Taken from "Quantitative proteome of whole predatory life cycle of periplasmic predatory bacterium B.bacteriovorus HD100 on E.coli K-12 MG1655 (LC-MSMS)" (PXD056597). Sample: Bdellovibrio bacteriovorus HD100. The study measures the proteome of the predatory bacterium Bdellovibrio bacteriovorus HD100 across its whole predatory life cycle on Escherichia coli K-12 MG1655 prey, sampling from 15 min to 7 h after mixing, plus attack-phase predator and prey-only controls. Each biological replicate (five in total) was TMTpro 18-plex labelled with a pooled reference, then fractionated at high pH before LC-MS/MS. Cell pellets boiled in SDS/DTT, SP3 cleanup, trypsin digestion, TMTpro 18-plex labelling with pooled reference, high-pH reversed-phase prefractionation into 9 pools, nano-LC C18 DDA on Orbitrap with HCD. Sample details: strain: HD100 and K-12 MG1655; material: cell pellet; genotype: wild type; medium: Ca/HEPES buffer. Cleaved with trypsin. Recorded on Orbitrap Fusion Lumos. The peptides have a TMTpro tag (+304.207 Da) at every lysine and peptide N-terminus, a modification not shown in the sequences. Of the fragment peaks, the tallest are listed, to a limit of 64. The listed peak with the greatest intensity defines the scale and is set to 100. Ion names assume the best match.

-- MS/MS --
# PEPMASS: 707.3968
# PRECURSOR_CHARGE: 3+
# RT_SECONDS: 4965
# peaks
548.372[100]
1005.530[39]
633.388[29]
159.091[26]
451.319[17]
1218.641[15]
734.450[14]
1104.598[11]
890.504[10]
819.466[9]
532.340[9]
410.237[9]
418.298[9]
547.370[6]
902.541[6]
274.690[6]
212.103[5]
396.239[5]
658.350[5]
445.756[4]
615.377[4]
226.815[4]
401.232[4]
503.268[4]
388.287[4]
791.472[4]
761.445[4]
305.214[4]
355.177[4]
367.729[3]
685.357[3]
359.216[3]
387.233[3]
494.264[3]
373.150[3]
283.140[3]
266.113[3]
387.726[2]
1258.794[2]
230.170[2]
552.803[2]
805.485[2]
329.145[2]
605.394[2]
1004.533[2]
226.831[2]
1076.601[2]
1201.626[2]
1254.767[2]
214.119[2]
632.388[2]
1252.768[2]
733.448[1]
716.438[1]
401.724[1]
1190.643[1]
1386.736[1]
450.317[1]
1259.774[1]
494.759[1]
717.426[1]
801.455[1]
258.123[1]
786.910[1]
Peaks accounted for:
ion	m/z
y1 +K	451.319
y2 +P	548.372
y2++	274.690
y3 +W	734.450
y3++	367.729
y4 +A	805.485
y5 +P	902.541
b1 +I	418.298
b2 +N	532.340
b3 +T	633.388
b4 +W	819.466
b5 +A	890.504
b6 +D	1005.530
b7 +V	1104.598
b8 +N	1218.641
b10 +PA	1386.736
y3-H2O	716.438
y3-NH3	717.426
y3-NH3++	359.216
b3-H2O	615.377
b4-H2O	801.455
b8-NH3	1201.626
a3	605.394
a4	791.472
a7	1076.601
a8	1190.643
internal-NP	212.103
internal-VN	214.119
internal-WA	258.123
internal-NPA	283.140
internal-DVN	329.145
internal-PAW	355.177
internal-WAD	373.150
imm W	159.091
whole tag	305.214
Suggested sequence: INTWADVNPAWPK - high, 99%
Formula: C87[13C]14H152N20[15N]4O25 | Calculated monoisotopic mass: 2119.1712 Da | Precursor mass error: -1.2 ppm | Intensity explained: 80% | Cleavages seen: 12 of 12 | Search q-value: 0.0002 | Stretches of unproven order: none